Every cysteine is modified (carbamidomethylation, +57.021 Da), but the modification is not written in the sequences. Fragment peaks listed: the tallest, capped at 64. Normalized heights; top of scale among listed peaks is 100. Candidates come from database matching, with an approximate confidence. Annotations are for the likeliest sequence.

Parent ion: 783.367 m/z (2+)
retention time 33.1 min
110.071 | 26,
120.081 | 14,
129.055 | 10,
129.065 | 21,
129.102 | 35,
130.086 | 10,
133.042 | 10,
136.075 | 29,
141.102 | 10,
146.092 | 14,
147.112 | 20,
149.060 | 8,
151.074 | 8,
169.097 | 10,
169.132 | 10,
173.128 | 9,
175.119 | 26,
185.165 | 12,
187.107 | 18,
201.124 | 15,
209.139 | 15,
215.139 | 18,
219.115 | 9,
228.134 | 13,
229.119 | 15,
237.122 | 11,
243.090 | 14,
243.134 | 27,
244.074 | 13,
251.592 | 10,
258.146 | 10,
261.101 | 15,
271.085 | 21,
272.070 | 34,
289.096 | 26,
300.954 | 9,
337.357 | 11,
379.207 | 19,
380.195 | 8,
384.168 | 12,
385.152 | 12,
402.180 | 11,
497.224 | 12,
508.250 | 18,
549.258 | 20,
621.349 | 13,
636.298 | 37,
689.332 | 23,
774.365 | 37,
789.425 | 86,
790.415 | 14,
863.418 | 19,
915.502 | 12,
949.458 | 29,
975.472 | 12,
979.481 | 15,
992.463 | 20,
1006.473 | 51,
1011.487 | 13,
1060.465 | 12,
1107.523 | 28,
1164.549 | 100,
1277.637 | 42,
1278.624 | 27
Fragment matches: 120.081 [immonium F], 133.042 [immonium C(cam)], 141.102 [int PA-CO], 169.097 [int PA], 175.119 [y1], 215.139 [int LE-CO], 243.134 [int LE], 261.101 [a2], 271.085 [b2-H2O], 272.070 [b2-NH3], 289.096 [b2], 379.207 [y3], 384.168 [b3-H2O], 385.152 [b3-NH3], 402.180 [b3], 508.250 [y4], 774.365 [parent-H2O²⁺], 789.425 [y7], 949.458 [y8], 1006.473 [y9], 1107.523 [y10], 1164.549 [y11], 1277.637 [y12]
Peptide call: QCIGTGCPALEFGR
Match probability: 99%
Lower-ranked matches: none in contention
Formula: C65H104N20O21S2
Calculated monoisotopic mass: 1564.7126 Da
Protein match: Indolepyruvate oxidoreductase subunit IorA (iorA, E6MF40)
Protein positions: 547-560
Measured neutral mass: 1564.719 Da
Order not shown by the fragments: Q1-C2, P8-L10, F12-G13

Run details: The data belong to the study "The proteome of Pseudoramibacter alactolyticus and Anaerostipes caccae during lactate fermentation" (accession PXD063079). Species in the dataset: Anaerostipes caccae and Pseudoramibacter alactolyticus. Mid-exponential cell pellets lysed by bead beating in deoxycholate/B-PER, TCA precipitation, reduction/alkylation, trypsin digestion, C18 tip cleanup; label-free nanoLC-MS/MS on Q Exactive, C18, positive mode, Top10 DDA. The sample: material: cells; time: mid-exponential phase. The digesting enzyme was trypsin. Spectra were recorded on Q Exactive using HCD fragmentation.